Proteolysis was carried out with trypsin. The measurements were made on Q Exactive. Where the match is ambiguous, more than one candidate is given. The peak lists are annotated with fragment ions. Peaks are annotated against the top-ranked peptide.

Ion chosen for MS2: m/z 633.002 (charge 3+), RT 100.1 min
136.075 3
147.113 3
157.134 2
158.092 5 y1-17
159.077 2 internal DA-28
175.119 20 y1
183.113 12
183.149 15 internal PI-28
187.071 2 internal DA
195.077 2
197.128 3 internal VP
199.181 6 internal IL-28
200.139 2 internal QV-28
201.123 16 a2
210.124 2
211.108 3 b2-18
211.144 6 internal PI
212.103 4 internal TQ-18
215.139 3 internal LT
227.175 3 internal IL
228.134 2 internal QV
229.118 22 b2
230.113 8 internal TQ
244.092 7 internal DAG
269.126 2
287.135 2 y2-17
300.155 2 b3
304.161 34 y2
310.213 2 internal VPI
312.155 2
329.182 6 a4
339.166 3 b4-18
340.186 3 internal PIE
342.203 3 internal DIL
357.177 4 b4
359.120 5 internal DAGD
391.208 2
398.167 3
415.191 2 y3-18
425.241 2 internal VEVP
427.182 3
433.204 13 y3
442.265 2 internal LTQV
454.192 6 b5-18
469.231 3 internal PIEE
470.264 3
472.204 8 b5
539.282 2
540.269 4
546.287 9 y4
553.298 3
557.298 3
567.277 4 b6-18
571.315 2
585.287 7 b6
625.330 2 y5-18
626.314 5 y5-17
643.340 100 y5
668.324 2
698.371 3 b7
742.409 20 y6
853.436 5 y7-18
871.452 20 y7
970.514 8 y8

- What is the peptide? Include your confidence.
  LDAGDILTQVEVPIEER
How sure: 99%

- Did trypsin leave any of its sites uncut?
  No missed cleavages.

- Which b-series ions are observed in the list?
  b2, b3, b4, b5, b6 and b7.

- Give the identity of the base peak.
  At m/z 643.340 the ion is y5, which denotes the last 5 residues (PIEER), charge 1+.